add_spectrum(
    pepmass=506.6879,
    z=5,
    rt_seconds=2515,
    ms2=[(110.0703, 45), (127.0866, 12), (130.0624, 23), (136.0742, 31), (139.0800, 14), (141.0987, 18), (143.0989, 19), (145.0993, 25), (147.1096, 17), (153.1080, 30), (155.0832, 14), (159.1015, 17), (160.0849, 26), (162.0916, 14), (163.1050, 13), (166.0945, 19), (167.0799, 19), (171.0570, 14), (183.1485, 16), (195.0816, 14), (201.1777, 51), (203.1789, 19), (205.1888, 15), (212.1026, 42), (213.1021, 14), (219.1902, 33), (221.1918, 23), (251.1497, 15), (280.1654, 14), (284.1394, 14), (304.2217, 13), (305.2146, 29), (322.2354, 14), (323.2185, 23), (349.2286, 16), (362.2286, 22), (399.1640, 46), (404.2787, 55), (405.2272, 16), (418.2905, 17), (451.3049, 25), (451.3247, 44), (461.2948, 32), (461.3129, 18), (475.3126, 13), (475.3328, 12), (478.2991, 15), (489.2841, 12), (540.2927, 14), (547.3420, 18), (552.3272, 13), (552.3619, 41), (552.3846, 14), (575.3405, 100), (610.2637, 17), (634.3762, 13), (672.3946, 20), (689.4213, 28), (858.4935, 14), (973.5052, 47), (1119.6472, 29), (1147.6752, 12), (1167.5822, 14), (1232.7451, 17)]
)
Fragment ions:
  575.3405 b3
  404.2787 b1
  973.5052 b6
  399.1640 internal-PWD
  110.0703 imm. H
  451.3247 y1
  552.3619 y2
  461.2948 b2
  136.0742 imm. Y
  1119.6472 y7
  689.4213 y3
  672.3946 b4
  547.3420 a3
  1232.7451 y8
  858.4935 b5
  1167.5822 b8-NH3
Top candidate: (itraq8)-VGNPWDPNILYGPLHTK(itraq8) - 99%
Mods: an iTRAQ 8-plex tag on the N-terminus and an iTRAQ 8-plex tag on K17 | Elemental formula: C104[13C]14H181N29[15N]2O30 | Calculated mass: 2528.4001 Da | Bond coverage: 11 of 16 | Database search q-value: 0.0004 | Source protein: Alpha-aminoadipic semialdehyde dehydrogenase (Aldh7a1, Q9DBF1) | Protein's organism: Mus musculus | Measured neutral mass: 2528.403 Da

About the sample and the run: The biological material was derived from Mus musculus. Sample details: material: cultured fibroblast cells; time: 24 h treatment; medium: DMEM with 10% fetal bovine serum; mixed in run: normal NIH-3T3 and Ras-transformed NIH-3T3 cells treated with vehicle (DMSO), geldanamycin, PU-H71 or pochoxime A. Protein digestion was performed with trypsin. MS used: TripleTOF 5600.